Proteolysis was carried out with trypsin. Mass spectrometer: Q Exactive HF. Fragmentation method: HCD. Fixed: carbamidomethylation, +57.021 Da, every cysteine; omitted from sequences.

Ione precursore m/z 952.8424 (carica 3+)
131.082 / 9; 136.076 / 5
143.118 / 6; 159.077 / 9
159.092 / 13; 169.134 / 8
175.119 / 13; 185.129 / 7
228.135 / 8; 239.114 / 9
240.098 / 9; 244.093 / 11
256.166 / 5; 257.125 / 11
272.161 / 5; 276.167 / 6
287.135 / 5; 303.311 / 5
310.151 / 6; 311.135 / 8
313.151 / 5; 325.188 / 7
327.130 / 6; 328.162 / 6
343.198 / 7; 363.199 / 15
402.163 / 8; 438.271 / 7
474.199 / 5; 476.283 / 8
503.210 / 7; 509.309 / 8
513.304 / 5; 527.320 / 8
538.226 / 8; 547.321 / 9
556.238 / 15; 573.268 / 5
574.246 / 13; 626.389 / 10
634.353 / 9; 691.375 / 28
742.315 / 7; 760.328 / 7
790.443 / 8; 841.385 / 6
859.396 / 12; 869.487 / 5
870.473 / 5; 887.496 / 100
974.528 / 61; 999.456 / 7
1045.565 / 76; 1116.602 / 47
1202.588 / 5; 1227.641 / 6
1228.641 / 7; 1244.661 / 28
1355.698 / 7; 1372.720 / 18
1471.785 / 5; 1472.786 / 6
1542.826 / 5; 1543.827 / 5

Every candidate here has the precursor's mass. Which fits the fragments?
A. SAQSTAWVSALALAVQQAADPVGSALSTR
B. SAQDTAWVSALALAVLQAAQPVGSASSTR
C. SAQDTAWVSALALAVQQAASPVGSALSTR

Option C. Ion matches (b and y): 11 for A, 13 for B and 23 for C.

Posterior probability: 90%
Annotated peaks: 887.496: y9, 1045.565: y11, 974.528: y10, 1116.602: y12, 691.375: y7, 1244.661: y13, 1372.720: y14, 556.238: b6-H2O, 363.199: y3, 159.092: Imm-W, 175.119: y1, 574.246: b6, 859.396: b8, 257.125: int QQ, 244.093: int QD, 547.321: y5, 159.077: b2, 634.353: y6, 131.082: a2, 790.443: y8, 402.163: b4, 228.135: int VQ, 476.283: y4, 742.315: b7-H2O, 185.129: int AL, 999.456: b10-H2O, 760.328: b7, 343.198: int SALA, 1228.641: y13-NH3 isotope, 503.210: b5, 1355.698: y14-NH3, 276.167: y2, 1227.641: y13-NH3, 1472.786: y15 isotope, 328.162: int QQA, 841.385: b8-H2O, 1471.785: y15, 474.199: int DTAW, 272.161: int SAL, 1543.827: y16 isotope, 256.166: int ALA, 870.473: y9-NH3, 869.487: y9-H2O, 1542.826: y16, 287.135: b3